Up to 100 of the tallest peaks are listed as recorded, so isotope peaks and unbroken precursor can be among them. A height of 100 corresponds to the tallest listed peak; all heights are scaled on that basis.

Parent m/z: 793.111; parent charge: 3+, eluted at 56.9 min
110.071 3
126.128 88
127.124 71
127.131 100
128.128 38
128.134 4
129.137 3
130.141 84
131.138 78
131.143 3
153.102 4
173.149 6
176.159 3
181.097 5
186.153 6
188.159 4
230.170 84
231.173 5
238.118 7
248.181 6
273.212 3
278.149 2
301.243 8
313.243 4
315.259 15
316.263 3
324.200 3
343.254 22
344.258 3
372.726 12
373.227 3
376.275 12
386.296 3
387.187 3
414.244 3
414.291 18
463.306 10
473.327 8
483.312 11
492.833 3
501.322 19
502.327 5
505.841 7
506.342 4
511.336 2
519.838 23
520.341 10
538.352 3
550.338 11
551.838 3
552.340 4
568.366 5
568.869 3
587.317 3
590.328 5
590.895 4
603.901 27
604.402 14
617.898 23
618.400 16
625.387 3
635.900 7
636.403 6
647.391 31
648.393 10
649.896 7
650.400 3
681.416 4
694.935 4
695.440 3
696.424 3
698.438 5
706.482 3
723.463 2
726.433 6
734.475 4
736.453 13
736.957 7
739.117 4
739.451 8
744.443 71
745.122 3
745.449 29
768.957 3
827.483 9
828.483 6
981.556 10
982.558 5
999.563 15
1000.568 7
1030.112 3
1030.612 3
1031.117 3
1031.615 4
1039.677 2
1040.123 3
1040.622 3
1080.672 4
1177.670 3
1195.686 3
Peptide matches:
1) (+229.16)-LASPM(+15.99)K(+229.16)PVPGT(+79.97)PPSSK(+229.16) (90%)
2) (+229.16)-LAS(+79.97)PM(+15.99)K(+229.16)PVPGTPPSSK(+229.16) (5%)
Mods: a TMT 6/10/11-plex tag on the N-terminus, oxidation on M5, a TMT 6/10/11-plex tag on K6, phosphorylation on T11 and a TMT 6/10/11-plex tag on K16 | Calculated monoisotopic mass: 2376.3097 Da | Share of listed intensity explained: 73% | Bond coverage: 10 of 15 | Protein match: Mediator of RNA polymerase II transcription subunit 1 (MED1, Q15648) | Protein's organism: Homo sapiens | Precursor neutral mass: 2376.311 Da | Order taken from the database: P4-K6, P7-V8, P9-T11
Assignments, assuming the first:
reporter ion	126.128
reporter ion	127.124
reporter ion	127.131
reporter ion	128.128
reporter ion	128.134
reporter ion	129.137
reporter ion	130.141
reporter ion	131.138
reporter ion	131.143
whole tag	230.170
whole tag iso1	231.173
a1	315.259
a1 iso1	316.263
y4^2+	324.200
b1	343.254
b1 iso1	344.258
y5^2+	372.726
y5^2+ iso1	373.227
y1	376.275
a2	386.296
y6-98^2+	414.244
b2	414.291
y2	463.306
a3	473.327
b3-18	483.312
b3	501.322
b3 iso1	502.327
y3	550.338
b6^2+	551.838
b6^2+ iso1	552.340
y4	647.391
y4 iso1	648.393
b8^2+	649.896
b8^2+ iso1	650.400
b5-64	681.416
y5-18	726.433
y5	744.443
y5 iso1	745.449
y6-98	827.483
y6-98 iso1	828.483
y8-98	981.556
y8-98 iso1	982.558
y10-98	1177.670

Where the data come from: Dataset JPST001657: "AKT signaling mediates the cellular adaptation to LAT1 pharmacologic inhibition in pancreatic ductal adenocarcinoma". The sample was taken from Homo sapiens. enzyme=trypsin. The mass spectrometer used for acquisition was Q Exactive.